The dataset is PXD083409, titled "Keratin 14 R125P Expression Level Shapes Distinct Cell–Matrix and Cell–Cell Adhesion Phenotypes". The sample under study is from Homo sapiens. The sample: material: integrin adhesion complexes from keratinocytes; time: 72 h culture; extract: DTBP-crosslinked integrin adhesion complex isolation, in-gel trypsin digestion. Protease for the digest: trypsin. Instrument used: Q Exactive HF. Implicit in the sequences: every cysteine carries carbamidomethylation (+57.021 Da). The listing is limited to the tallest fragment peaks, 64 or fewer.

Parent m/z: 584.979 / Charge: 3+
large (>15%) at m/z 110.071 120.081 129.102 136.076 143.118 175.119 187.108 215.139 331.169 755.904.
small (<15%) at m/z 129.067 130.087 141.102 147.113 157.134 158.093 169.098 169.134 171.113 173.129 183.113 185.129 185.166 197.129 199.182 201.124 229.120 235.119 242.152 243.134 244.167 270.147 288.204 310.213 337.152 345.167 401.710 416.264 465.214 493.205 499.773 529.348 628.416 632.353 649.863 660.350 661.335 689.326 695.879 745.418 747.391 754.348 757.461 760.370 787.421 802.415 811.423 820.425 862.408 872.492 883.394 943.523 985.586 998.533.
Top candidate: IEPDRAQADEVLQLR
Est. probability: 99%
Not ruled out: none
Calculated mass: 1751.9166 Da
Share of listed intensity explained: 34%
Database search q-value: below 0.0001
Taxon: Homo sapiens
Residues whose order the peaks leave open: P3-D4, R5-Q7
Assignments: 158.093 y1-NH3, 175.119 y1, 215.139 a2, 243.134 b2, 288.204 y2, 416.264 y3, 529.348 y4, 628.416 y5, 649.863 y11^2, 747.391 y13-NH3^2, 755.904 y13^2, 757.461 y6, 811.423 y14-H2O^2, 820.425 y14^2, 872.492 y7, 943.523 y8